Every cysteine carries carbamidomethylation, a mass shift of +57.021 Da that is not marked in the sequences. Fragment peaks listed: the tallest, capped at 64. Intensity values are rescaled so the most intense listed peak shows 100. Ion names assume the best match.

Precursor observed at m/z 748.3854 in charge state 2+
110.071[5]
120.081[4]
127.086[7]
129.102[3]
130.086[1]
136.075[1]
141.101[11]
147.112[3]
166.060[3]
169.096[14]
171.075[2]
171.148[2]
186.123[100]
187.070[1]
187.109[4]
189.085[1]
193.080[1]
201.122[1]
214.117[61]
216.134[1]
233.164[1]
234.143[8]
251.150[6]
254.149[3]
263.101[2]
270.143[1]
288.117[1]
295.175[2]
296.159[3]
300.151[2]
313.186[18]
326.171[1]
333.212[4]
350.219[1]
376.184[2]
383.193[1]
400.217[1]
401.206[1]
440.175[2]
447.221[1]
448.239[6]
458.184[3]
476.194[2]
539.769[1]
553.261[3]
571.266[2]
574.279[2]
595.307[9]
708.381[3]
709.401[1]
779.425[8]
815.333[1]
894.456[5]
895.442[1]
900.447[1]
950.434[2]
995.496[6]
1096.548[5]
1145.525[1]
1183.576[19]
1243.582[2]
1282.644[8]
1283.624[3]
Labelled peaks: {"120.081": "imm F", "129.102": "y1-H2O", "130.086": "y1-NH3", "147.112": "y1", "187.109": "a2", "216.134": "y2-H2O", "234.143": "y2", "296.159": "b3-H2O", "333.212": "y3", "383.193": "b4-H2O", "448.239": "y4", "539.769": "y10-NH3^2", "595.307": "y5", "779.425": "y7"}
Best hit: DVVSTTNALFDVSK
Assignment confidence: very high
Modified residues: none
Error: -0.2 ppm
Intensity explained: 15%
Backbone bonds with an ion: 6 of 13
Protein match: ATP synthase subunit 4 (DASC09_008300, A0AAV5QEX5)
Residues: 142-155
Observed mass: 1494.756 Da
Order taken from the database: D1-N7, A8-L9

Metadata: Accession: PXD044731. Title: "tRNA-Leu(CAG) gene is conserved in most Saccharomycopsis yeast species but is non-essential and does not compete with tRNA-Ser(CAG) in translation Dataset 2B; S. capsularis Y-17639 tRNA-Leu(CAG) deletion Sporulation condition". The biological material was derived from Saccharomycopsis capsularis. Sample details: strain: NRRL Y-17639; genotype: tRNA-Leu(CAG) deletion; material: cells; treatment: sporulation condition; medium: YM agar; time: 24 days at 25 °C. Proteins were proteolysed with trypsin. The measurements were made on Q Exactive. Charge deconvolution was applied to those fragments whose charge was readable.